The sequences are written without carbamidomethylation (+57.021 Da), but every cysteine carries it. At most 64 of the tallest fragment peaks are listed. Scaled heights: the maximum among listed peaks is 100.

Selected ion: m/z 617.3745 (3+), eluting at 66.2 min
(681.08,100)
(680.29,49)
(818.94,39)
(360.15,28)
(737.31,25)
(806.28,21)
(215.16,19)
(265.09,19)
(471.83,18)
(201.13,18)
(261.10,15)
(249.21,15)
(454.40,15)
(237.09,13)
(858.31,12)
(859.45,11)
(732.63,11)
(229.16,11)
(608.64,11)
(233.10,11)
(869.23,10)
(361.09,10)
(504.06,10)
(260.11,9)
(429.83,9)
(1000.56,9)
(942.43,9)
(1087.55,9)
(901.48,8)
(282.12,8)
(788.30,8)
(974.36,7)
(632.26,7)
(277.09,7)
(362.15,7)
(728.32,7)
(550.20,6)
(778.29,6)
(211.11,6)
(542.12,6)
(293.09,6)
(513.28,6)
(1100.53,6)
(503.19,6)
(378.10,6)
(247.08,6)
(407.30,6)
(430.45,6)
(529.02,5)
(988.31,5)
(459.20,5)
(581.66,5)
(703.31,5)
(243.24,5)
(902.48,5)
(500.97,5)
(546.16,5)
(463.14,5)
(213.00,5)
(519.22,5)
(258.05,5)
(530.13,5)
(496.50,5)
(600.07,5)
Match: LTYLPYVVK(+70.04)ALTSALK
ID confidence: possible
Interpreted peaks: b2 215.16, y2-NH3 243.24, y2 260.11, b3-H2O 360.15, b3-H2O M+1 361.09, b3 378.10, y9 2+ 500.97, y5 519.22, y12 2+ 680.29, y7 703.31, y13 2+ 737.31, y14 2+ 818.94, y15 2+ 869.23, y8 901.48, y8 M+1 902.48, y9 1000.56

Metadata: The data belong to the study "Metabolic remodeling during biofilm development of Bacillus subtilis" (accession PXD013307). Source species: Bacillus subtilis subsp. subtilis NCIB 3610 = ATCC 6051 = DSM 10. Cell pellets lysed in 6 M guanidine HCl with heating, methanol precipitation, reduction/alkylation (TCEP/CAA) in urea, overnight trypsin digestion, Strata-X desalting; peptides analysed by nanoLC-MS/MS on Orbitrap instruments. Proteins were digested with trypsin. Peptides were fragmented with HCD. Fragment m/z values are accurate only to about 0.5.